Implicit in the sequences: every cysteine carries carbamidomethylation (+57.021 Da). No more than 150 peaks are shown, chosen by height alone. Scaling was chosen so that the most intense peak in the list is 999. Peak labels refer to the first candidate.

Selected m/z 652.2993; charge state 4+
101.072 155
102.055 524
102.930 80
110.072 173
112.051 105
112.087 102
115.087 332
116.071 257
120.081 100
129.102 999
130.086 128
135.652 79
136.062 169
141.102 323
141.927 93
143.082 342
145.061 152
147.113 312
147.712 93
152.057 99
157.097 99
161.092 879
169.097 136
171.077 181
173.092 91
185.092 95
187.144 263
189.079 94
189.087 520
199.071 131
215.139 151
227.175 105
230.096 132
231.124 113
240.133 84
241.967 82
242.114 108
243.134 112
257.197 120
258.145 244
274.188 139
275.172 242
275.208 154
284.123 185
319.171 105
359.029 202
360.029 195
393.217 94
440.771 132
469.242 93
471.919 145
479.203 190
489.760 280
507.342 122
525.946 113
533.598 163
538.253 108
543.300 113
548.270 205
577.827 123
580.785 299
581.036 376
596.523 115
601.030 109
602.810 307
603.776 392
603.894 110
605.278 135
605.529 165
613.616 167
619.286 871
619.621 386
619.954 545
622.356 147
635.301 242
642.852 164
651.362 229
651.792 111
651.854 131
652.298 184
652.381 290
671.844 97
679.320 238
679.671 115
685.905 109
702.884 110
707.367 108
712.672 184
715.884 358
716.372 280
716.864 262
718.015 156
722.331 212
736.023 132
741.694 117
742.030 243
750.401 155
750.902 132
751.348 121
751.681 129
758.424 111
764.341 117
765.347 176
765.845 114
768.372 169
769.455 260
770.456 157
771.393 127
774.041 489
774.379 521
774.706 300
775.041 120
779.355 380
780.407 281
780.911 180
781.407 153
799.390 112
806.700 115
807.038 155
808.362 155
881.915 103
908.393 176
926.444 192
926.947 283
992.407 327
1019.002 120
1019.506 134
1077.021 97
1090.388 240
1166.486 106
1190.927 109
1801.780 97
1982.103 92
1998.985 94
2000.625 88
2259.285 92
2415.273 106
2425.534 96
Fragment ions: -
Likeliest peptide: no reliable match
Neutral mass: 2605.168 Da

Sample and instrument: The sample comes from Homo sapiens. Analysis was carried out on Q Exactive HF.